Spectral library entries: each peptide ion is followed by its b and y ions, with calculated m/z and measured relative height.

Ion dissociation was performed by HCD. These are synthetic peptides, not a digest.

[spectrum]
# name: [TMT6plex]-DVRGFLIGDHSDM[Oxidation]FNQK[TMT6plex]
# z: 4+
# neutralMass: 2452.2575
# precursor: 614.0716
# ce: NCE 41
601.8402 | 1000 b9^2;
345.1971 | 360 b1;
376.2757 | 330 y1;
514.6019 | 280 b12^3;
504.3343 | 190 y2;
618.3773 | 160 y3;
771.3991 | 100 b12^2;
765.4457 | 80 y4;
447.2488 | 70 b10^3;
459.2740 | 70 b6^2;
670.3696 | 60 b10^2;
544.3267 | 50 b8^2;
476.2595 | 40 b11^3;
515.8160 | 40 b7^2;
563.6136 | 40 b13^3;
300.6870 | 30 b3^2;
329.1977 | 20 b4^2;
402.7319 | 20 b5^2;
657.3881 | 20 b4;
713.8857 | 20 b11^2

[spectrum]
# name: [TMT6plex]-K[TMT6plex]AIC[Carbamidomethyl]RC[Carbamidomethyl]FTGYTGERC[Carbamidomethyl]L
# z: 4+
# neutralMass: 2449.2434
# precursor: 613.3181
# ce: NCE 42
386.2783 | 1000 b3^2;
735.3454 | 917 y6;
634.2977 | 875 y5;
329.7362 | 625 b2^2;
292.1326 | 604 y2;
448.2337 | 604 y3;
518.2879 | 500 b9^3;
955.4302 | 500 y8;
294.2177 | 458 b1^2;
776.9283 | 458 b9^2;
466.2936 | 417 b4^2;
544.3442 | 396 b5^2;
132.1019 | 354 y1;
1056.4779 | 354 y9;
587.4281 | 312 b1;
625.3321 | 312 b12^3;
898.4088 | 271 y7;
572.6424 | 250 b10^3;
668.3463 | 250 b13^3;
363.2319 | 229 b5^3;
416.5754 | 208 b6^3;
858.4599 | 188 b10^2;
1203.5463 | 188 y10;
499.2808 | 167 b8^3;
577.2762 | 125 y4;
697.8937 | 125 b7^2;
932.4186 | 104 y15^2

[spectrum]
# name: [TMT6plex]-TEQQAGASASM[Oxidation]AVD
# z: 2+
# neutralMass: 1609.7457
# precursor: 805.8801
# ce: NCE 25
915.4733 | 1000 b7;
1073.5425 | 644 b9;
787.4147 | 466 b5;
1002.5054 | 411 b8;
716.3776 | 315 b4;
1160.5745 | 233 b10;
1307.6099 | 164 b11;
844.4362 | 151 b6;
538.2177 | 123 y5;
588.3190 | 110 b3;
451.1857 | 82 y4;
696.2869 | 82 y7;
233.1132 | 68 y2;
460.2605 | 68 b2;
304.1503 | 55 y3;
1378.6470 | 55 b12

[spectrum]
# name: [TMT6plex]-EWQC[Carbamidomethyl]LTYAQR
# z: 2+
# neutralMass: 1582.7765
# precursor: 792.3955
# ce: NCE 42
359.2128 | 1000 b1;
175.1190 | 790 y1;
673.3507 | 440 b3;
545.2921 | 340 b2;
833.3813 | 270 b4;
374.2146 | 130 y3;
303.1775 | 110 y2;
537.2780 | 110 y4;
638.3256 | 100 y5;
946.4654 | 80 b5;
520.2531 | 60 y8^2;
911.4404 | 50 y7;
1047.5131 | 50 b6;
1225.5782 | 50 y9;
751.4097 | 40 y6;
1039.4989 | 30 y8

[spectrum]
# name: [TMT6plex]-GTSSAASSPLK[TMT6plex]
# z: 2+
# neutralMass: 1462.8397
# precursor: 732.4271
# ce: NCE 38
376.2757 | 1000 y1;
586.4125 | 980 y3;
878.4417 | 590 b8;
791.4097 | 400 b7;
562.3034 | 340 b4;
633.3405 | 330 b5;
704.3776 | 330 b6;
760.4766 | 320 y5;
831.5137 | 280 y6;
388.2393 | 220 b2;
287.1917 | 200 b1;
475.2714 | 190 b3;
1088.5785 | 190 b10;
673.4446 | 180 y4;
989.5829 | 180 y8;
902.5508 | 120 y7;
489.3598 | 100 y2

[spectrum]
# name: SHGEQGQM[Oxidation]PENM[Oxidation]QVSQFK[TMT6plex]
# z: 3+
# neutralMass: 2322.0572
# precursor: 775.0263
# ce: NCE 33
738.4348 | 1000 y4;
523.3442 | 440 y2;
871.3363 | 400 b8;
376.2757 | 310 y1;
837.5032 | 250 y5;
651.4027 | 200 y3;
724.3009 | 180 b7;
225.0982 | 150 b2;
679.7586 | 150 b12^2;
726.8713 | 130 y10^2;
539.2208 | 90 b5;
411.1623 | 70 b4;
965.5618 | 70 y6;
1097.4316 | 50 b10;
436.1718 | 40 b8^2;
282.1197 | 30 b3;
596.2423 | 30 b6;
606.2409 | 30 b11^2;
793.3221 | 30 b14^2;
1211.4746 | 30 b11;
362.6541 | 20 b7^2;
613.8237 | 20 y8^2;
1112.5972 | 20 y7;
326.2050 | 10 y3^2;
556.8022 | 10 y7^2;
1226.6400 | 10 y8

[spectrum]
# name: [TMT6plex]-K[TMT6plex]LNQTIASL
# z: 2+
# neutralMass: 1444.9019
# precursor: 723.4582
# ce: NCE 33
614.3949 | 1000 b7^2;
522.3343 | 970 b5^2;
578.8763 | 930 b6^2;
657.9109 | 420 b8^2;
471.8105 | 190 b4^2;
219.1339 | 90 y2;
587.4281 | 50 b1;
1043.6614 | 50 b5;
942.6136 | 40 b4;
814.5551 | 30 b3;
1156.7454 | 30 b6;
132.1019 | 20 y1;
290.1711 | 20 y3;
700.5121 | 20 b2;
1227.7825 | 10 b7

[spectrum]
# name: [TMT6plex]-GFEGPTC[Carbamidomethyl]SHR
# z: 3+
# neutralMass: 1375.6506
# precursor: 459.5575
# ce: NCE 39
620.3242 | 1000 b4;
434.2601 | 690 b2;
175.1190 | 630 y1;
563.3027 | 560 b3;
660.2882 | 530 y5;
559.2405 | 510 y4;
399.2099 | 260 y3;
287.1917 | 210 b1;
312.1779 | 140 y2;
379.1741 | 110 y6^2;
757.3410 | 100 y6;
814.3624 | 60 y7;
280.1239 | 30 y4^2